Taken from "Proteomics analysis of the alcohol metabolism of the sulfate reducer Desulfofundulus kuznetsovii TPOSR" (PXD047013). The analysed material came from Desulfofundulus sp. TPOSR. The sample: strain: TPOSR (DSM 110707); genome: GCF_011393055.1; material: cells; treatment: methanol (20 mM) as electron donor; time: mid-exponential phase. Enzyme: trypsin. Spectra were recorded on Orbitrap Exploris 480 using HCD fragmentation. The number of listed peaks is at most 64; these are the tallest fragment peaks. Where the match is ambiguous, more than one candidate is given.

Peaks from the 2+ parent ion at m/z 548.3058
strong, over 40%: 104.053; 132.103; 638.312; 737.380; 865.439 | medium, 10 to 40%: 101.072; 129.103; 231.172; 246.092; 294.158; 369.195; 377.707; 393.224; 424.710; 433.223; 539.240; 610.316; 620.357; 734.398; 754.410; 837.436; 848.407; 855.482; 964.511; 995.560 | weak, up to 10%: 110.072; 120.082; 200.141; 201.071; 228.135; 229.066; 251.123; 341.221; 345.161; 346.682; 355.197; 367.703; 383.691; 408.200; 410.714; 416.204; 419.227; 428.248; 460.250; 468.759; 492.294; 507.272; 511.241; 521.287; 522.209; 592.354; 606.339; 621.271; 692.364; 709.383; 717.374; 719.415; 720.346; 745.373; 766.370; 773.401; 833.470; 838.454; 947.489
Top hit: MNVGHVVQVI
Probability correct: 0.99
Formula: C48H82N14O13S | Theoretical neutral mass: 1094.5906 Da | Bond coverage: 7 of 9 | Protein match: ATP synthase subunit beta (atpD, A0A1M6HP77) | Measured neutral mass: 1094.597 Da | Stretches of unproven order: M1-N2, G4-H5
Fragment assignments: 101.072 imm Q | 104.053 imm M | 110.072 imm H | 132.103 y1 | 200.141 internal VQ-CO | 228.135 internal VQ | 229.066 b2-NH3 | 231.172 y2 | 246.092 b2 | 294.158 internal VGH | 341.221 y3-H2O | 345.161 b3 | 369.195 b7^2+ | 393.224 internal VGHV | 408.200 internal NVGH | 424.710 b8-NH3^2+ | 433.223 b8^2+ | 539.240 b5 | 610.316 a6 | 638.312 b6 | 709.383 a7 | 737.380 b7 | 848.407 b8-NH3 | 865.439 b8 | 947.489 b9-NH3 | 964.511 b9